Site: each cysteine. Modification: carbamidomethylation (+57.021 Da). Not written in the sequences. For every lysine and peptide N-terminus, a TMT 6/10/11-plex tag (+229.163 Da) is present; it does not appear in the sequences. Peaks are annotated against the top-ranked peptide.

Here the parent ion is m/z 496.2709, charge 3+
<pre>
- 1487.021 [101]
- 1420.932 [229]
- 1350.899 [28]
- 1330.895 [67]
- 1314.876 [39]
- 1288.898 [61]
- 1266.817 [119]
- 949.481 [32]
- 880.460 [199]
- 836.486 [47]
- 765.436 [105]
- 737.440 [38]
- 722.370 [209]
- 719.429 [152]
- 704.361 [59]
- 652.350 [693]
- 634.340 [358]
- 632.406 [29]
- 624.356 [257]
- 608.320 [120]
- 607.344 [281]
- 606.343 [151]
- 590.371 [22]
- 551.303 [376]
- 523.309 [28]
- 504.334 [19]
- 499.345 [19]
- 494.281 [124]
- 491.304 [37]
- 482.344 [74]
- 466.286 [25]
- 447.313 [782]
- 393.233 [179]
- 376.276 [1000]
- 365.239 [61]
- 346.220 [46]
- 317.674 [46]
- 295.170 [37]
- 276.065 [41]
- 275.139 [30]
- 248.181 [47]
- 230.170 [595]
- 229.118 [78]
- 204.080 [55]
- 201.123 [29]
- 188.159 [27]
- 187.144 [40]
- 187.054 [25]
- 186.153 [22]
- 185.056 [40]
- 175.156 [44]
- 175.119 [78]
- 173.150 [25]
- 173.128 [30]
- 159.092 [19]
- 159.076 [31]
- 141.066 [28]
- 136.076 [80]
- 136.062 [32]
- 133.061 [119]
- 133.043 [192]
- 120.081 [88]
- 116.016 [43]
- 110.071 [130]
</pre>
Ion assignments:
y1 +K	376.28
y2 +A	447.31
y3 +C	607.34
y4 +D	722.37
b1 +Y	393.23
b2 +T	494.28
b3 +G	551.30
b4 +T	652.35
b5 +L	765.44
b6 +D	880.46
y4-H2O	704.36
b4-H2O	634.34
a1	365.24
a2	466.29
a3	523.31
a4	624.36
a5	737.44
int TG-H2O	141.07
int TG	159.08
int LD-CO	201.12
int LD	229.12
int DC	276.07
C(cam) immonium	133.04
Y immonium	136.08
tag ion	230.17
Best candidate: YTGTLDCAK, very high
Elemental formula: C59[13C]8H109N13[15N]2O20S | Matched intensity: 71% | Backbone bonds with an ion: 8 of 8 | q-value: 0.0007 | Source protein: Mitochondrial carnitine/acylcarnitine carrier protein (SLC25A20, O43772) | Residues: 149-157 | Measured neutral mass: 1485.791 Da

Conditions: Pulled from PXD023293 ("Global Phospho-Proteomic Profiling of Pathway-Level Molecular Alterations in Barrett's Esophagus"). The sample was taken from Homo sapiens. Sample details: material: esophageal biopsy; multiplexed: Barrett's esophagus, paired adjacent normal and non-Barrett's control biopsies. Digestion of the proteins employed trypsin. Spectra from Q Exactive HF-X. Multiply charged fragments may be listed at their singly charged m/z, since the data were charge-deconvoluted.